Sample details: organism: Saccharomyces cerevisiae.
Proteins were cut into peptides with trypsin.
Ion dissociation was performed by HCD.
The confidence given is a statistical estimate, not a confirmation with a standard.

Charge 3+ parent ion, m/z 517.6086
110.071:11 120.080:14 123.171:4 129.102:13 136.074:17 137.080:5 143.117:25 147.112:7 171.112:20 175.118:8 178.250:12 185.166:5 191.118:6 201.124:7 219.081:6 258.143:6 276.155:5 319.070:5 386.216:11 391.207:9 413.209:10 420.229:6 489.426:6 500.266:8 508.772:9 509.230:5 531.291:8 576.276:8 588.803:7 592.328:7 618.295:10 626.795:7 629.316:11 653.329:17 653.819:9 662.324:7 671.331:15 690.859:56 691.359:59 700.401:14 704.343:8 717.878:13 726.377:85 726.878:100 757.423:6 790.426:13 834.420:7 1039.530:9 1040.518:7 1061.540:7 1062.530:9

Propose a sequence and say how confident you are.
VAYRPLFQYHEK (prob. 99%)

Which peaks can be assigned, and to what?
imm. H = 110.071, imm. F = 120.080, y1-H2O = 129.102, imm. Y = 136.074, a2 = 143.117, y1 = 147.112, b2 = 171.112, y2-H2O = 258.143, y2 = 276.155, internal-AYR = 391.207, y3 = 413.209, y4 = 576.276, y10²⁺ = 690.859, y10²⁺ M+1 = 691.359, b6 = 700.401, y5 = 704.343, y11²⁺ = 726.377, y11²⁺ M+1 = 726.878, y8 = 1061.540

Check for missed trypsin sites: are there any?
None present.